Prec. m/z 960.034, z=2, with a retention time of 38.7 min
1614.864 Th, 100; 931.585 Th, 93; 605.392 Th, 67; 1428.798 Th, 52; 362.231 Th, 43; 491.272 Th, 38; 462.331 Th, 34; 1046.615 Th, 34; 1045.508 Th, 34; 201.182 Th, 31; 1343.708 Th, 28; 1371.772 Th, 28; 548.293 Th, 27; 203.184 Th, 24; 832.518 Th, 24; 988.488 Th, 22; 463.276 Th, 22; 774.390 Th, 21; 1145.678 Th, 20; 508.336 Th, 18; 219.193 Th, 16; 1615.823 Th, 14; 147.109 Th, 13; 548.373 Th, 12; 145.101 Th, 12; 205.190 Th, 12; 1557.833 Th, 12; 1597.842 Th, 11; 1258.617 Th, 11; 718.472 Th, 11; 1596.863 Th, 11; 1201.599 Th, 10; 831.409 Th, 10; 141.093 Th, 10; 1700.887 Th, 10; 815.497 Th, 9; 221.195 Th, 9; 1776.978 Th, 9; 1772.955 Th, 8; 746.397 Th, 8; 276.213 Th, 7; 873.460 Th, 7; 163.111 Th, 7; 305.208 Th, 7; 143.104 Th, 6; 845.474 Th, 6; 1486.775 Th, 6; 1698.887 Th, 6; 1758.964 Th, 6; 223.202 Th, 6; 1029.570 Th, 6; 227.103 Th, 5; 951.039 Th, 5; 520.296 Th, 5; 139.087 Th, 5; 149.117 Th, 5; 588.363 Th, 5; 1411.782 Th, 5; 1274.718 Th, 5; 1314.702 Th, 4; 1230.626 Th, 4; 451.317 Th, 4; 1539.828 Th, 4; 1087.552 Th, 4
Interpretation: no reliable match
Measured neutral mass: 1918.053 Da

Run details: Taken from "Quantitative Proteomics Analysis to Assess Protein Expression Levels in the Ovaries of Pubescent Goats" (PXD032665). The sample analysed here came from Capra hircus. The sample: strain: Anhui white goat; material: ovary; itraq mix: prepubertal and pubertal ovaries. Proteolytic enzyme: trypsin. What were the spectra measured on? Q Exactive HF.